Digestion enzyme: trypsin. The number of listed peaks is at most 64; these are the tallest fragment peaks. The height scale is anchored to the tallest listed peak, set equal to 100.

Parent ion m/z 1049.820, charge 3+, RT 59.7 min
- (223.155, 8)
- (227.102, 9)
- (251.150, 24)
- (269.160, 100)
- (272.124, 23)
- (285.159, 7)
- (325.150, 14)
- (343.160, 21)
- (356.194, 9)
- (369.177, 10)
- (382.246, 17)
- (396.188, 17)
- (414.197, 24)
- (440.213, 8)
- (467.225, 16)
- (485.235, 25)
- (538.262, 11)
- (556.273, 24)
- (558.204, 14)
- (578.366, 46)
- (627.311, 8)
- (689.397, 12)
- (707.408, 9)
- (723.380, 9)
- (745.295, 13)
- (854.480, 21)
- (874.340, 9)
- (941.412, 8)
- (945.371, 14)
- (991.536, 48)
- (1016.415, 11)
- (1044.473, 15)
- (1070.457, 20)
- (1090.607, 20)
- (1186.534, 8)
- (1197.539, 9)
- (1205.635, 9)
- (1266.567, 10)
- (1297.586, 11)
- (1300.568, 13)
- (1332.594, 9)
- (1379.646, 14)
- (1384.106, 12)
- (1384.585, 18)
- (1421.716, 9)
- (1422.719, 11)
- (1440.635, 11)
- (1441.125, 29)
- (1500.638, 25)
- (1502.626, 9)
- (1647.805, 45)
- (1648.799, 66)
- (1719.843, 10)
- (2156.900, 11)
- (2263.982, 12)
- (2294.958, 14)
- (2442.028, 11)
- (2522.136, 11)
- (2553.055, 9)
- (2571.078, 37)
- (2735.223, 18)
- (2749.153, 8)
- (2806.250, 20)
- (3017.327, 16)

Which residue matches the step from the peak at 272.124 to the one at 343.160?
The residue mass of alanine (A) is 71.037, which matches the gap of 71.036.

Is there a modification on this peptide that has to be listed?
None.

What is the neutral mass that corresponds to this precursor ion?
3146.438 Da, the result of (m/z minus 1.00728) times 3.

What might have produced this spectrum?
EAAAAAAAEKGEDDEAPESEDVHFEPVIHL [firm]

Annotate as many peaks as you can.
int PE 227.102
y2-H2O 251.150
y2 269.160
b3 272.124
b4-H2O 325.150
b4 343.160
y3 382.246
b5-H2O 396.188
b5 414.197
b6-H2O 467.225
b6 485.235
b7-H2O 538.262
b7 556.273
int PESED 558.204
y5 578.366
b8 627.311
y6-H2O 689.397
y6 707.408
y7 854.480
y8 991.536
b22-NH3++ 1070.457
y9 1090.607
y10 1205.635
b14 1300.568
y12 1421.716
y12 13C 1422.719
b16 1500.638
y14 1647.805
y14 13C 1648.799
b22 2156.900
y20 2263.982
b25-NH3 2553.055
b27-NH3 2749.153

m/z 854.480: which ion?
Assignment for m/z 854.480: y7, i.e. the last 7 residues (FEPVIHL), charge 1+.

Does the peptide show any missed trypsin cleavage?
n = 1; after K10.